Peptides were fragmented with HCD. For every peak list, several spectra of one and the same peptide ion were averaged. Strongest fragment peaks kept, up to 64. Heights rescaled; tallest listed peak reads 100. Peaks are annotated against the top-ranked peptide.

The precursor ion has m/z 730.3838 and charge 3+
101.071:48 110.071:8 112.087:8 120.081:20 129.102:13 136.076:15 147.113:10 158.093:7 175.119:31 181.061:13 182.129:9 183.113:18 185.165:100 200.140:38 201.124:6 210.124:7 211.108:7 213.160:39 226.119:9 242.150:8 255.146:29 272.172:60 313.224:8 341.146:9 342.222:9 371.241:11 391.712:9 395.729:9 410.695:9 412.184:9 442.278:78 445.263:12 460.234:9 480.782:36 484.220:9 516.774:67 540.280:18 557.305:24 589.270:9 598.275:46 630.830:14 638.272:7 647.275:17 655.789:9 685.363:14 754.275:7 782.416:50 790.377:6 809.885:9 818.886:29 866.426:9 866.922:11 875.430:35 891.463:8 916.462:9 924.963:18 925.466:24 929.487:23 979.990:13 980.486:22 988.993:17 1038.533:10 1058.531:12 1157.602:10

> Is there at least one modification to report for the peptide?
Yes. Present: a potassium ion in place of a proton on D10.

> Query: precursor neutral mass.
Subtract 1.00728 from the m/z and multiply the result by 3: 2188.130 Da.

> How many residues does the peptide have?
Peptide length = 20 residues.

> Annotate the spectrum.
{"175.119": "y1", "272.172": "y2", "371.241": "y3", "442.278": "y4", "557.305": "y5", "685.363": "y6", "782.416": "y7", "391.712": "y7 2+", "929.487": "y8", "1058.531": "y9", "1157.602": "y10", "655.789": "y11 2+", "790.377": "y14 2+", "818.886": "y15 2+", "875.430": "y16 2+", "924.963": "y17 2+", "988.993": "y18 2+", "1038.533": "y19 2+", "213.160": "b2", "158.093": "y1-NH3", "255.146": "y2-NH3", "540.280": "y5-NH3", "647.275": "y11-NH3 2+", "809.885": "y15-H2O 2+", "866.426": "y16-H2O 2+", "866.922": "y16-NH3 2+", "916.462": "y17-NH3 2+", "979.990": "y18-H2O 2+", "980.486": "y18-NH3 2+", "185.165": "a2", "313.224": "a3", "226.119": "PQ internal", "242.150": "IGA internal", "341.146": "PQD internal", "412.184": "PQDA internal", "101.071": "immonium Q", "112.087": "immonium R-NH3", "120.081": "immonium F", "925.466": "y17 2+ isotope"}

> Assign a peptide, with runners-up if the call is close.
IVQVIGAVVDVEFPQDAVPR with a potassium ion in place of a proton (+37.956 Da) (unlocalised)
Chance of being right: 0.99
Close rivals: none